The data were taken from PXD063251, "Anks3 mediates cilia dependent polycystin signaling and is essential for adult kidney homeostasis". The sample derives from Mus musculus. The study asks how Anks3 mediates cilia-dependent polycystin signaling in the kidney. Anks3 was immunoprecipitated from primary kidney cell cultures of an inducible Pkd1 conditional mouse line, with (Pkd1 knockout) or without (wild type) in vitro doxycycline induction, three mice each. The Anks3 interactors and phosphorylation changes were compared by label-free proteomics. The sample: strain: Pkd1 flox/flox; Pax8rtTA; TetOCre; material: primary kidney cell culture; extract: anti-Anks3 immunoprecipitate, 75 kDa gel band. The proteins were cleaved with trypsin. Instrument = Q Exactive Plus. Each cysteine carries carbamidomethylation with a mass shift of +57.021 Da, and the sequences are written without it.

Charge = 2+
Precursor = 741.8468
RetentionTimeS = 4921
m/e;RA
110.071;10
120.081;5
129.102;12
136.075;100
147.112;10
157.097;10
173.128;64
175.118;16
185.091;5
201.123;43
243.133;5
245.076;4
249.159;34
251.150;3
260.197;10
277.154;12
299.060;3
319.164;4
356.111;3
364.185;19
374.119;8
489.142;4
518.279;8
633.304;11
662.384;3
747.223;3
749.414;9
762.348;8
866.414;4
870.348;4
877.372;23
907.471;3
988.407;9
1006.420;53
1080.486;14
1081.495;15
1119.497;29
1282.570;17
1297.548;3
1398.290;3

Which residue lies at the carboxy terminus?
Lysine (K)

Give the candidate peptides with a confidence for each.
SLYLEDEDEEIK - secure, 99%

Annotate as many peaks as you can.
129.102 y1-H2O; 136.075 Y immonium; 147.112 y1; 173.128 a2; 201.123 b2; 243.133 int. LE; 245.076 int. ED; 249.159 int. LY-CO; 260.197 y2; 277.154 int. LY; 364.185 b3; 374.119 int. EDE; 489.142 int. EDED; 518.279 y4; 633.304 y5; 762.348 y6; 877.372 y7; 988.407 y8-H2O; 1006.420 y8; 1119.497 y9; 1282.570 y10

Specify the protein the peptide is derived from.
Mitotic interactor and substrate of PLK1 (Misp, Q9D279), residues 80 to 91.

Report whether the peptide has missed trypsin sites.
Count: 0.

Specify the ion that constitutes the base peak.
The ion Y immonium accounts for m/z 136.075: the immonium ion of tyrosine.

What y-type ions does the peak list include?
y1, y2, y4, y5, y6, y7, y8, y9 and y10.